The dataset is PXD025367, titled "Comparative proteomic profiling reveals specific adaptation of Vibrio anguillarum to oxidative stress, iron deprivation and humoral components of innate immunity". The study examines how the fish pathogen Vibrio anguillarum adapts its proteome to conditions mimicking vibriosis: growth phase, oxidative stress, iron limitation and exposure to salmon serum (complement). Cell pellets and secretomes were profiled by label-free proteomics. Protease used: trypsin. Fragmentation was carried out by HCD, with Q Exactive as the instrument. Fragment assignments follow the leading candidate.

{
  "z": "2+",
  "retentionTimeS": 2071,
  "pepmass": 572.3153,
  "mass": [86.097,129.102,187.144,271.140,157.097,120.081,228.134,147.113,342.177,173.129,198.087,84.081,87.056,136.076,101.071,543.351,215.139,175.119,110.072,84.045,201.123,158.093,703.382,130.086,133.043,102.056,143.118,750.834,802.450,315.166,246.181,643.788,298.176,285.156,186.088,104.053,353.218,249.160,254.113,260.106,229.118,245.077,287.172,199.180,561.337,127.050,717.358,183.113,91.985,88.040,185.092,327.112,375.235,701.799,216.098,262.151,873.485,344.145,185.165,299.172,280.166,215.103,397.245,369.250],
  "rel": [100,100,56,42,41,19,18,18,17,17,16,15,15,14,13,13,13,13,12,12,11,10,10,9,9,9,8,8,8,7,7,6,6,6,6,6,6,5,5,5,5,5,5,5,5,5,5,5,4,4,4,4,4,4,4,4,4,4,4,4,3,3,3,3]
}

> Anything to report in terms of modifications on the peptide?
Affirmative: carbamylation on the N-terminus and carbamidomethylation on C5.

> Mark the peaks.
147.113 y1 +K | 246.181 y2 +V | 543.351 y5 +PSL | 703.382 y6 +C(cam) | 802.450 y7 +V | 873.485 y8 +A | 157.097 b1 +(carb)-I | 271.140 b2 +N | 342.177 b3 +A | 130.086 y1-NH3 | 254.113 b2-NH3 | 129.102 a1 | 158.093 int NA-CO | 173.129 int SL-CO | 183.113 int SL-H2O | 185.092 int PS | 186.088 int NA | 201.123 int SL | 260.106 int VC(cam) | 280.166 int PSL-H2O | 285.156 int NAV | 298.176 int PSL | 397.245 int PSLV | 84.081 Imm-K-NH3 | 86.097 Imm-L/I | 87.056 Imm-N | 133.043 Imm-C(cam)

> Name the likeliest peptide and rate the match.
(carb)-INAVC(cam)PSLVK
Estimated confidence: 0.85
Other contenders: something else [0.15]

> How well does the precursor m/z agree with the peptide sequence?
Expected m/z 572.3132; deviation +3.7 ppm.

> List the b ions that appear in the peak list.
b1, b2 and b3.

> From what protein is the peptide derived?
SDR family oxidoreductase (ERJ77_12805, A0A290PXU1), residues 177 to 186 (not unique: other genes encoding it, 3).

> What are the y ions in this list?
y1, y2, y5, y6, y7 and y8.